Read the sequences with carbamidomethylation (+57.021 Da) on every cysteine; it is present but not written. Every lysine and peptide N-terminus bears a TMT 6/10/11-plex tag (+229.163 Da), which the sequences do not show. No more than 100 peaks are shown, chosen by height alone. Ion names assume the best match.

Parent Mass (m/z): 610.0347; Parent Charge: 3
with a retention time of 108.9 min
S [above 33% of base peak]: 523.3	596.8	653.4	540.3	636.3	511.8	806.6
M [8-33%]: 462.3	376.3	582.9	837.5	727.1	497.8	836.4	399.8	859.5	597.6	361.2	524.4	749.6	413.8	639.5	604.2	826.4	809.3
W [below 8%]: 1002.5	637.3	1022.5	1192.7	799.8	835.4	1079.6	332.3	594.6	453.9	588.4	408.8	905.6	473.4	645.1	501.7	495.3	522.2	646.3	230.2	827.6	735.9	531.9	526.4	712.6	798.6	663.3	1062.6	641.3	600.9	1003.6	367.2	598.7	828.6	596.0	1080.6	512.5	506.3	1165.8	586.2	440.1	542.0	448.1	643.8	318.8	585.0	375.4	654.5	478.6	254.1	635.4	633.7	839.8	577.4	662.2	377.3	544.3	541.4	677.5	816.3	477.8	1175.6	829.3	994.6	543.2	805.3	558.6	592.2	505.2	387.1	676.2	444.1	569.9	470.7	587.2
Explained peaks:
ion	m/z
y1	376.3
y2	523.3
y3	636.3
y4	749.6
y5	806.6
y6	905.6
y7	1002.5
y8	1165.8
b3	663.3
b4	826.4
b4²⁺	413.8
b5²⁺	462.3
b6	1022.5
b6²⁺	511.8
b7	1079.6
b7²⁺	540.3
b8	1192.7
b8²⁺	596.8
b9²⁺	653.4
b10²⁺	727.1
y2-NH3	506.3
b4-NH3	809.3
prec-H2O³⁺	604.2
y1 M+1	377.3
y2 M+1	524.4
y3 M+1	637.3
b4 M+1	827.6
y7 M+1	1003.6
b7 M+1	1080.6
Sequences that fit:
1. RYNYPVGLLFK (99%)
Precursor mass error: +0.5 ppm | Intensity explained: 67% | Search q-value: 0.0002 | Protein's organism: Paratrimastix pyriformis | Precursor neutral mass: 1827.082 Da | Order taken from the database: R1-N3

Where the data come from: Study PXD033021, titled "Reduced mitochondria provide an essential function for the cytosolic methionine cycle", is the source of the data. The sample material stems from Paratrimastix pyriformis. Sample details: material: cells; tmt channels: differential centrifugation subcellular fractions (LOPIT). The enzyme used for digestion was trypsin. For these measurements the instrument was Orbitrap Fusion and fragmentation was done by CID. The fragment scans are low resolution (about ±0.5 m/z).